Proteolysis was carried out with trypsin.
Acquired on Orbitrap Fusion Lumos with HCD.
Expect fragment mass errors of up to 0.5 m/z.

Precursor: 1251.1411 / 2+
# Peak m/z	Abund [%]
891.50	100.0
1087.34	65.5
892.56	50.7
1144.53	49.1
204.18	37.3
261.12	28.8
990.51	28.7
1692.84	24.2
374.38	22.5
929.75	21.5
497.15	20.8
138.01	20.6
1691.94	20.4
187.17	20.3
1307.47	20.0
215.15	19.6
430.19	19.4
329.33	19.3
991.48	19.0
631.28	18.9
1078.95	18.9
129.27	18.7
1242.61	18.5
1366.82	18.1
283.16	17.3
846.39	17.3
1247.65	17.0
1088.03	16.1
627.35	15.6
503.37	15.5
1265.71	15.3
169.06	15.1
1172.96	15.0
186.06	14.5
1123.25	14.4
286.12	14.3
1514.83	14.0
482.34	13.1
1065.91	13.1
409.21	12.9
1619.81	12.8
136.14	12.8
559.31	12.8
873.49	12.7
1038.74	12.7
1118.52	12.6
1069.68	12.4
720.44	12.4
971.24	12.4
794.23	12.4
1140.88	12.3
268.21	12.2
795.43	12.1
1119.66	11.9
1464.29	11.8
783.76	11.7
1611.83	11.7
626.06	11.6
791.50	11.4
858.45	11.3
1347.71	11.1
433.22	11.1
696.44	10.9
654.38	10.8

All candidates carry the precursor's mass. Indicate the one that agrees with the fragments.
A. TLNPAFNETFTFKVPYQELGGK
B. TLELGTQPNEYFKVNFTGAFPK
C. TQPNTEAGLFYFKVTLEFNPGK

Option A. Match counts for b and y ions: 18 for A, 2 for B and 3 for C.

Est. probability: 0.99
Explained peaks:
| m/z | ion |
|---|---|
| 129.27 | y1-H2O |
| 136.14 | imm. Y |
| 186.06 | y2-H2O |
| 187.17 | a2 or y2-NH3 |
| 204.18 | y2 |
| 215.15 | b2 |
| 261.12 | y3 |
| 329.33 | b3 |
| 374.38 | y4 |
| 409.21 | b4-NH3 |
| 497.15 | b5 |
| 503.37 | y5 |
| 627.35 | b6-NH3 |
| 631.28 | y6 |
| 794.23 | y7 |
| 873.49 | y8-H2O |
| 891.50 | y8 |
| 892.56 | y8 isotope |
| 929.75 | y16^2+ |
| 990.51 | y9 |
| 991.48 | y9 isotope |
| 1038.74 | y18^2+ |
| 1087.34 | y19^2+ |
| 1118.52 | b10-NH3 or y10 |
| 1144.53 | y20^2+ |
| 1247.65 | y11-H2O |
| 1265.71 | y11 |
| 1366.82 | y12 |